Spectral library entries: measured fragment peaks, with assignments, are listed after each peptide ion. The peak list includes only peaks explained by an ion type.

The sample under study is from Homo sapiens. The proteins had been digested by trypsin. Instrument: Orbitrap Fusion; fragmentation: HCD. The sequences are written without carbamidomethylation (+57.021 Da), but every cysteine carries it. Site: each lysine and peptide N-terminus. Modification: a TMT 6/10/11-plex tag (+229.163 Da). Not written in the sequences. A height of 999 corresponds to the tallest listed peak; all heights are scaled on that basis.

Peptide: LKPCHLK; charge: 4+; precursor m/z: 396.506
957.589	32 b4
626.416	70 y3
547.829	122 b5^2
489.358	528 y2
479.300	666 b4^2
414.256	33 y6^3
376.274	999 y1
350.759	658 b2^2
343.253	103 b1
315.259	58 a1
313.712	45 y3^2
230.169	776 intact tag
Probability: 95%

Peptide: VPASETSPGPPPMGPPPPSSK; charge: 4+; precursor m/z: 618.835
938.547	110 y7
901.482	205 b7
883.467	227 b7-H2O
841.499	328 y6
814.440	167 b6
744.444	989 y5
726.432	103 y5-H2O
713.402	341 b5
685.407	104 a5
660.861	201 y11^2
647.390	999 y4
629.384	155 y4-H2O
584.361	228 b4
566.352	107 b4-H2O
550.342	175 y3
497.327	281 b3
480.223	206 PPPMG internal
469.777	114 y7^2
463.308	159 y2
421.253	204 y6^2
383.174	101 PPMG internal
376.275	533 y1
372.726	445 y5^2
349.187	124 PGPP internal
329.237	503 b1
324.200	113 y4^2
301.243	175 a1
230.170	966 intact tag
Probability: 99%